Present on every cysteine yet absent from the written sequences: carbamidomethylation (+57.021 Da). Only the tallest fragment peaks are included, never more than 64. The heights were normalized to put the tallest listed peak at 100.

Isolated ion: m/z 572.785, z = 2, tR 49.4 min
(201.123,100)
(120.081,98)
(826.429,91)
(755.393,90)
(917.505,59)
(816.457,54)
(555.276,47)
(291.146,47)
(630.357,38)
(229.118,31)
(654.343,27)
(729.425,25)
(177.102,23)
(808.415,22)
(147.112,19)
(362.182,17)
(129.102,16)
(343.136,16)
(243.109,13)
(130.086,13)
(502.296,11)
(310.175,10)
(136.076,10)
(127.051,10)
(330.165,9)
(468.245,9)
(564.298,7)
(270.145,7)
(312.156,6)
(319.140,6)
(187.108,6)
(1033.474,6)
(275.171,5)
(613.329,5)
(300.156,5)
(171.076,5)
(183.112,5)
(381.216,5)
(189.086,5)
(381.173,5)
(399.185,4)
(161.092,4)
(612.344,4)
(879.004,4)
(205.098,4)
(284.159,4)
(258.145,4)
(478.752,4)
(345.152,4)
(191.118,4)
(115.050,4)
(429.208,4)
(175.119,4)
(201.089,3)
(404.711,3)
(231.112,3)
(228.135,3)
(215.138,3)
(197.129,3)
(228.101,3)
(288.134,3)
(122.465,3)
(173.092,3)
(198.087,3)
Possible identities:
  GGGFATVSSAYK: 99%
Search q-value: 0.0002
Interpreted peaks: int TV at 201.123, F immonium at 120.081, y8 at 826.429, y7 at 755.393, y5 at 555.276, a4 at 291.146, y6 at 654.343, int GF-CO at 177.102, y8-H2O at 808.415, y1 at 147.112, y1-H2O at 129.102, y1-NH3 at 130.086, y2 at 310.175, Y immonium at 136.076, y4 at 468.245, b4 at 319.140, int VS at 187.108, int TV-H2O at 183.112, y3 at 381.216, int GF at 205.098, b2 at 115.050, y8-H2O^2 at 404.711, int AT at 173.092
Further peaks fit a co-eluting peptide: DLTSVQNLQK [z=2] - b2 at 229.118, y2 at 275.171, b3 at 330.165, y4 at 502.296, y5 at 630.357, y6 at 729.425, y7 at 816.457, y8 at 917.505

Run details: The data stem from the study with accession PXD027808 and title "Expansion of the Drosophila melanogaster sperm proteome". In terms of species, the sample is from Drosophila melanogaster. The sample: strain: w1118; material: sperm from seminal vesicles; time: 7 days old; medium: cornmeal medium. The enzyme used for digestion was trypsin. Which instrument? Q Exactive.